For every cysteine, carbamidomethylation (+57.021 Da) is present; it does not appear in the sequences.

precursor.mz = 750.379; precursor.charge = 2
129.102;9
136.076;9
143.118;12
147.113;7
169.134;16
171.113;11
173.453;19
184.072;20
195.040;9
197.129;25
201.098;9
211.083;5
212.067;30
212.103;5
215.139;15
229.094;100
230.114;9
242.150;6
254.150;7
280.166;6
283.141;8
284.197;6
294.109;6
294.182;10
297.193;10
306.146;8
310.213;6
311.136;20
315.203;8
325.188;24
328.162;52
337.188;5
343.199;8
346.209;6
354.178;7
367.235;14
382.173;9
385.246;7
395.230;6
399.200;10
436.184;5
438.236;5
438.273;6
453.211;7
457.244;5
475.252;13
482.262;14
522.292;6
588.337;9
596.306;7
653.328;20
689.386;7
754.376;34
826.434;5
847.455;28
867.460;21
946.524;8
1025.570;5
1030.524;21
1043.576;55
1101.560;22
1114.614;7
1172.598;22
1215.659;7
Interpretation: NNVAAYITGNSTFK
Probability correct: 99%
Other contenders: none in contention
Modified residues: none
Calculated mass: 1498.7416 Da
Explained intensity: 56%
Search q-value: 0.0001
Organism: Fusobacterium nucleatum
Neutral mass: 1498.743 Da
Fragment ions: 129.102 y1-H2O, 136.076 immonium Y, 147.113 y1, 197.129 int(IT-H2O), 201.098 a2, 211.083 b2-H2O, 212.067 b2-NH3, 215.139 int(IT), 229.094 b2, 242.150 int(VAA), 294.182 y2, 306.146 int(AAY), 311.136 b3-NH3, 328.162 b3, 382.173 b4-NH3, 395.230 y3, 399.200 b4, 453.211 b5-NH3, 482.262 y4, 596.306 y5, 653.328 y6, 754.376 y7, 867.460 y8, 1030.524 y9, 1101.560 y10, 1172.598 y11
Apparently also in the isolation window: GLITAPVGTTLEQAK, 2+, precursor 749.92. Ions: 171.113 b2, 284.197 b3, 346.209 y3, 385.246 b4, 475.252 y4, 588.337 y5, 689.386 y6, 847.455 y8, 946.524 y9, 1043.576 y10, 1114.614 y11, 1215.659 y12

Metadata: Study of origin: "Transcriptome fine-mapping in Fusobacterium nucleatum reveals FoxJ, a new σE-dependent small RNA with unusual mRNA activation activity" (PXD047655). organism=Fusobacterium nucleatum subsp. nucleatum ATCC 23726. Experimental condition: strain: ATCC 23726; material: cells; genome: NZ_CP028109.1. Proteins were subjected to digestion with trypsin. The spectra come from Orbitrap Fusion, and fragmentation was by HCD.